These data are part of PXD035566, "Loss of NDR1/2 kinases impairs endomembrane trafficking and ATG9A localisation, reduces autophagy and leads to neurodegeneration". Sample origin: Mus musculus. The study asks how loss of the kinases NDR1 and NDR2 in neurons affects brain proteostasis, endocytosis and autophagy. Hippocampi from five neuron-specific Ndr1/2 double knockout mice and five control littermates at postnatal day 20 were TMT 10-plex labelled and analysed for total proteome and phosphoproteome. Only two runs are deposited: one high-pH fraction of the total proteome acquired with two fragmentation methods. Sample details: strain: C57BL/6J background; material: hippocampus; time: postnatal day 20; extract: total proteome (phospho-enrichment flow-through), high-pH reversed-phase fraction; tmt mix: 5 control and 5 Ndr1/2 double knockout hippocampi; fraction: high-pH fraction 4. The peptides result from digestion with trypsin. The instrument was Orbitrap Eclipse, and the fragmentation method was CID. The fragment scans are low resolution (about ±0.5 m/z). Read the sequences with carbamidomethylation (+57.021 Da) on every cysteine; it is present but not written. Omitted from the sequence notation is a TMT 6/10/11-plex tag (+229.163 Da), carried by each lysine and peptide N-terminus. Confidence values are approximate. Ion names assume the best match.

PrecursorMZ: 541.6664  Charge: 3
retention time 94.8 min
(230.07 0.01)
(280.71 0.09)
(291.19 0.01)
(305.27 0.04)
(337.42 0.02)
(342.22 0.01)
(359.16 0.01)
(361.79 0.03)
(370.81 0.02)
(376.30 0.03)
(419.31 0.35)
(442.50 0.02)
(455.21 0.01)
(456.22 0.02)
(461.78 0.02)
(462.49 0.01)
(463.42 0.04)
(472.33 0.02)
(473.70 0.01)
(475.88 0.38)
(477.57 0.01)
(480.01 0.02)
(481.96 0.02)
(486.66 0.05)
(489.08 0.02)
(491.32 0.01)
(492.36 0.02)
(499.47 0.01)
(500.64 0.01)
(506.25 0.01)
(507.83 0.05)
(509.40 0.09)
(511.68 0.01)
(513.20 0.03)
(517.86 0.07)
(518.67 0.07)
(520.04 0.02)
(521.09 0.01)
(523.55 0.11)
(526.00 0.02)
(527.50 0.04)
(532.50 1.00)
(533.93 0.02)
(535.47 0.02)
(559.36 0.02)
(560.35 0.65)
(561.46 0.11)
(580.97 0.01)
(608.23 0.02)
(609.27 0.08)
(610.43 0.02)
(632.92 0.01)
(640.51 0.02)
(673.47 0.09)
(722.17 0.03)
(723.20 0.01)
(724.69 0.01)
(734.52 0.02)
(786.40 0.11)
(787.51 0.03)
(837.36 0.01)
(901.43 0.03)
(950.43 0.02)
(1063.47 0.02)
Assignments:
mz,ion
532.50,b7(2+)
560.35,y3
475.88,b6(2+)
419.31,b5(2+)
561.46,y3 isotope
523.55,b7-H2O(2+)
786.40,y5
673.47,y4
280.71,y3(2+)
609.27,b3
507.83,y7(2+)
463.42,y2
305.27,b3(2+)
901.43,y6
787.51,y5 isotope
361.79,b4(2+)
376.30,y1
1063.47,b7
337.42,y4(2+)
610.43,b3 isotope
Best hit: ELHIN[Deamidated]LIPSK
Certainty: 99%
Modifications: deamidation on N5; Error: -2.2 ppm; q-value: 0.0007; Protein: Heat shock protein HSP 90-alpha (Hsp90aa1, P07901); Residues: 75-84; Taxon: Mus musculus; Observed mass: 1621.977 Da